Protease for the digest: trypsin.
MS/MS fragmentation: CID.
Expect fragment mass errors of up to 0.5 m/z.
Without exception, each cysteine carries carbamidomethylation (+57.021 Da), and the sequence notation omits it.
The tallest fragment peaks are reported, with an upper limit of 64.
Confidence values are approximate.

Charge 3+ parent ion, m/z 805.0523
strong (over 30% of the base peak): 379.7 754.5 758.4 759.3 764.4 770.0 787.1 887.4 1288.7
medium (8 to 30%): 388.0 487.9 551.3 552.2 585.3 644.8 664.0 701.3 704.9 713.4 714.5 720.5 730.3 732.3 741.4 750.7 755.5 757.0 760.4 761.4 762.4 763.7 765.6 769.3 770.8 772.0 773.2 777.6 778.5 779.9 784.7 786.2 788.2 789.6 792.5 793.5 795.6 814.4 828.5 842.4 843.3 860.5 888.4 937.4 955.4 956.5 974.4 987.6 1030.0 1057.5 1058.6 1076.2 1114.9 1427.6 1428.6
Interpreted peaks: y_7 (758.4) | y_7++ (379.7) | y_8 +E (887.4) | y_13++ (730.3) | y_19++ (1076.2) | b_6 (713.4) | b_7 +E (842.4) | b_8 +L (955.4) | b_12 (1427.6) | b_12++ (714.5) | b_13++ +V (764.4) | b_14++ +E (828.5) | b_18++ (1057.5) | b_8-H2O (937.4) | y_7 isotope (759.3) | b_7 isotope (843.3) | y_8 isotope (888.4) | b_8 isotope (956.5) | b_12 isotope (1428.6)
Putative IDs:
#1 VYSSYLELDLDEVEPCLSGPK, probability 0.90
PTMs: only the fixed ones; Chemical formula: C107H165N23O38S; Intensity explained: 40%; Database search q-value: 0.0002